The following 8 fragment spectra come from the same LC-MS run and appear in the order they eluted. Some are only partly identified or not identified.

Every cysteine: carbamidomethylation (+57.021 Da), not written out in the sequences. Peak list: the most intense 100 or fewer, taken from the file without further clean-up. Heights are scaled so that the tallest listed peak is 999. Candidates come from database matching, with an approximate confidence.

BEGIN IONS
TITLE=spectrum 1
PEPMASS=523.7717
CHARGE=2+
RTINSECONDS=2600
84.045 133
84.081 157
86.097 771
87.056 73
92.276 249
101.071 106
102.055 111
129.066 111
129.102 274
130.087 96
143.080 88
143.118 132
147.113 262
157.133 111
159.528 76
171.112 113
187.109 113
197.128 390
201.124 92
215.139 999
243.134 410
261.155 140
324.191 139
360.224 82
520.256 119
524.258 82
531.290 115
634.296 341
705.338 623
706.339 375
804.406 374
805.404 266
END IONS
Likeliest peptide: EIVANCVNK
Assignment confidence: 0.90
Labelled peaks: E-H2O immonium = 84.045 | K-NH3 immonium = 84.081 | L/I immonium = 86.097 | N immonium = 87.056 | a1 = 102.055 | y1-H2O = 129.102 | y1-NH3 = 130.087 | internal-VA-CO = 143.118 | y1 = 147.113 | internal-VA = 171.112 | a2 = 215.139 | b2 = 243.134 | y2 = 261.155 | b3-H2O = 324.191 | y3 = 360.224 | y4 = 520.256 | y5 = 634.296 | y6 = 705.338 | y6 isotope = 706.339 | y7 = 804.406 | y7 isotope = 805.404

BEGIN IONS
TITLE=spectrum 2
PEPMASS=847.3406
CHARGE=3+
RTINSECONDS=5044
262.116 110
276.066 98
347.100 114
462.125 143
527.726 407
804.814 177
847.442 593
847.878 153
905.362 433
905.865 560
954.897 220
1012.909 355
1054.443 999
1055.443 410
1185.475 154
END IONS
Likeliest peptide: GLDCADVTTYCTEPGGHGECGAGR
Assignment confidence: 0.60
Labelled peaks: internal-DC = 276.066 | internal-DCA = 347.100 | internal-DCAD = 462.125 | y11 2+ = 527.726 | y17 2+ = 905.362 | y17 2+ isotope = 905.865 | y18 2+ = 954.897 | y11 = 1054.443 | y11 isotope = 1055.443

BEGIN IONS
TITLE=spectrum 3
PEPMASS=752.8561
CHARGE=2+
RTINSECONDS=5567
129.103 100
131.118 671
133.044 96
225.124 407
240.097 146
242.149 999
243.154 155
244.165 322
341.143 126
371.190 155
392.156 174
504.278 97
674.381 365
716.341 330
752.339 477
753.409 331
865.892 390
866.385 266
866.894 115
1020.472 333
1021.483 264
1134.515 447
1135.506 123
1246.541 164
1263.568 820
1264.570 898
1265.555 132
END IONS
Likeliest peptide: LQENGCEGLRDTL
Assignment confidence: 0.90
Labelled peaks: C(cam) immonium = 133.044 | b2-NH3 = 225.124 | b2 = 242.149 | b2 isotope = 243.154 | b3 = 371.190 | y4 = 504.278 | y6 = 674.381 | y9 = 1020.472 | y9 isotope = 1021.483 | y10 = 1134.515 | y11-NH3 = 1246.541 | y11 = 1263.568 | y11 isotope = 1264.570

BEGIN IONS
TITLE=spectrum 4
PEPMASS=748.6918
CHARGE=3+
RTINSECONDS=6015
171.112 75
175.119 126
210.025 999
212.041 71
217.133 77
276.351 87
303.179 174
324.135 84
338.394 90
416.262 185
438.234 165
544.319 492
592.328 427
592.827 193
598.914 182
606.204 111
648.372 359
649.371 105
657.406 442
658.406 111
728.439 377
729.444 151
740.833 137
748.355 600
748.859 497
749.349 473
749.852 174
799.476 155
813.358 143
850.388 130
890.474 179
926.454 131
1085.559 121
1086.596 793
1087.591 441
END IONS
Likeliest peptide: EHGITGNGTYEGDNAALQLQR
Assignment confidence: 0.90
Labelled peaks: y1 = 175.119 | y2 = 303.179 | b3 = 324.135 | y3 = 416.262 | y4 = 544.319 | y5 = 657.406 | y5 isotope = 658.406 | y6 = 728.439 | y6 isotope = 729.444 | y7 = 799.476 | y10 = 1085.559

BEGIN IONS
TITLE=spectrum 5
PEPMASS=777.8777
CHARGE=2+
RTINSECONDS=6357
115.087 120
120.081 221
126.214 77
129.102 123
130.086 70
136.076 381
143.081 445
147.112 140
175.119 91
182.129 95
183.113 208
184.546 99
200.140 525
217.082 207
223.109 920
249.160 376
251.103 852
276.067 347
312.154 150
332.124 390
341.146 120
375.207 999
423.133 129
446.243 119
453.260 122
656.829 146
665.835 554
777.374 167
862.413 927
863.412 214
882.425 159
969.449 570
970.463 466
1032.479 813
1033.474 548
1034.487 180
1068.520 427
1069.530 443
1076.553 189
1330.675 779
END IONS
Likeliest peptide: SYLDTISSGNAAPMK
Assignment confidence: 0.90
Labelled peaks: y1-H2O = 129.102 | y1-NH3 = 130.086 | Y immonium = 136.076 | y1 = 147.112 | a2 = 223.109 | b2 = 251.103 | y3 = 375.207 | y4 = 446.243 | y9 = 862.413 | y9 isotope = 863.412 | y11 = 1076.553

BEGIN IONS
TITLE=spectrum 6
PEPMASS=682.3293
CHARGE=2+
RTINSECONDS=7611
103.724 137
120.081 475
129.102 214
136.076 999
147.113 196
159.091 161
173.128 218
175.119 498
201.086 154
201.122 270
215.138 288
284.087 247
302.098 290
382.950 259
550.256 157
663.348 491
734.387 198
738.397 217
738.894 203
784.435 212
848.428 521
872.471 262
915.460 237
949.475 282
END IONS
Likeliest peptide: EGDLTNALDM(ox)IR
Assignment confidence: 0.99
Labelled peaks: y1 = 175.119 | b3-H2O = 284.087 | b3 = 302.098 | y5 = 663.348 | y6 = 734.387 | y7-CH4SO = 784.435 | y7 = 848.428 | y8 = 949.475

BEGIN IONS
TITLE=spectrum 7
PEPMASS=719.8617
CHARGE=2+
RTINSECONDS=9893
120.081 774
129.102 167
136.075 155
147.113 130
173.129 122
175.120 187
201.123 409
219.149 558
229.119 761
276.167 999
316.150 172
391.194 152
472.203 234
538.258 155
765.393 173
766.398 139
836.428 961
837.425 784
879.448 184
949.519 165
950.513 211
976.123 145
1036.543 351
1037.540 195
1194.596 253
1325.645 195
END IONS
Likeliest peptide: IDSSSIANLFDTR
Assignment confidence: 0.99
Labelled peaks: F immonium = 120.081 | y1 = 175.120 | a2 = 201.123 | b2 = 229.119 | y2 = 276.167 | b3 = 316.150 | y3 = 391.194 | b5-H2O = 472.203 | y4 = 538.258 | y6 = 765.393 | y6 isotope = 766.398 | y7 = 836.428 | y7 isotope = 837.425 | y8 = 949.519 | y9 = 1036.543 | y9 isotope = 1037.540 | y12 = 1325.645

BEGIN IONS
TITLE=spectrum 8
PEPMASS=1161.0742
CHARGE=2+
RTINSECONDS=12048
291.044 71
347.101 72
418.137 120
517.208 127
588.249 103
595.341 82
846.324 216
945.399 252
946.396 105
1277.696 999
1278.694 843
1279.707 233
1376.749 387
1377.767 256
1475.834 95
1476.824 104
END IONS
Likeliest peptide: AVCDAAEEVVPANLWTLATYK
Assignment confidence: 0.90
Labelled peaks: internal-CDA = 347.101 | internal-CDAA = 418.137 | b5 = 517.208 | b6 = 588.249 | y5 = 595.341 | b8 = 846.324 | b9 = 945.399 | b9 isotope = 946.396 | y11 = 1277.696 | y11 isotope = 1278.694 | y11 2nd isotope = 1279.707 | y12 = 1376.749 | y13 = 1475.834

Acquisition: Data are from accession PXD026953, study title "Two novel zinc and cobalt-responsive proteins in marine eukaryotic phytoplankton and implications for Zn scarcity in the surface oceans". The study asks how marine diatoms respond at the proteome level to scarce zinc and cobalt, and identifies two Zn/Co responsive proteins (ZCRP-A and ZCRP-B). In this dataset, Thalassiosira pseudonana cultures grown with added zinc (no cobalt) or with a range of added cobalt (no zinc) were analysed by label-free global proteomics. Experimental condition: organism: Thalassiosira pseudonana; strain: CCMP1335; material: whole cells; treatment: zinc added (no cobalt); time: log phase; medium: EDTA-buffered trace metal seawater medium. Digestion of the proteins employed trypsin. Instrument used: Q Exactive.